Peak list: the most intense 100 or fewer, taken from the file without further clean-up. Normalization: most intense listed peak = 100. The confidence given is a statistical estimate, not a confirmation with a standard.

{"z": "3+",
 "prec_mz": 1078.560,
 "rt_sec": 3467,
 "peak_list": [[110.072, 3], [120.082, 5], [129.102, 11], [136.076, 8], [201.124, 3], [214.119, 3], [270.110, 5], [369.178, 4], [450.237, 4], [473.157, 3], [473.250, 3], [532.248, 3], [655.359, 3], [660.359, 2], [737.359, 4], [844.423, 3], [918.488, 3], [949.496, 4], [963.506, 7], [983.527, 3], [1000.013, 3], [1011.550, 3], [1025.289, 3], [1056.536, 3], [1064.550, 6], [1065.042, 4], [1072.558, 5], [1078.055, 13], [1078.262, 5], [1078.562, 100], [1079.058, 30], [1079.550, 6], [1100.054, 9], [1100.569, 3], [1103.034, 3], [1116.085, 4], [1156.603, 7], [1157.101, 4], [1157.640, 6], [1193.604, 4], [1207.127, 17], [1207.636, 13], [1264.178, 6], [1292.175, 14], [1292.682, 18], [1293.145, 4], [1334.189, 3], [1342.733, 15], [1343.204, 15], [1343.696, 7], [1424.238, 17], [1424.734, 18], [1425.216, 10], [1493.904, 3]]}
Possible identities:
1) EASVYTGITIAEYFRDQGLGVLLTADSTSR: 0.90
Formula: C142H225N37O49
Monoisotopic mass: 3232.6252 Da
Matched intensity: 40%
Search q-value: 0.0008
Taxon: Methanococcus maripaludis
Measured neutral mass: 3232.658 Da
Fragment matches: 120.082 Imm-F, 136.076 Imm-Y, 270.110 b3-18, 369.178 y7^2, 450.237 y4, 473.250 y9-18^2, 532.248 b5-18, 737.359 y7, 918.488 y17^2, 963.506 y9, 1000.013 y18^2, 1064.550 y19^2, 1065.042 y19^2+i, 1072.558 parent-18^3, 1100.054 y20^2, 1156.603 y21^2, 1157.101 y21^2+i, 1207.127 y22^2, 1207.636 y22^2+i, 1292.175 y24^2, 1292.682 y24^2+i, 1334.189 y25-17^2, 1424.238 y26^2, 1424.734 y26^2+i

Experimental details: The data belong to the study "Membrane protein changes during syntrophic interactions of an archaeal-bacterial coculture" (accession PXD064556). The study's record names Nitratidesulfovibrio vulgaris str. Hildenborough and Methanococcus maripaludis S2. Recorded for this sample: material: whole cells; medium: CCMA medium, anaerobic, 37 °C; time: stationary phase. The peptides come from proteins digested with trypsin. The peptide ions were fragmented by HCD; the mass spectrometer was Orbitrap Exploris 480.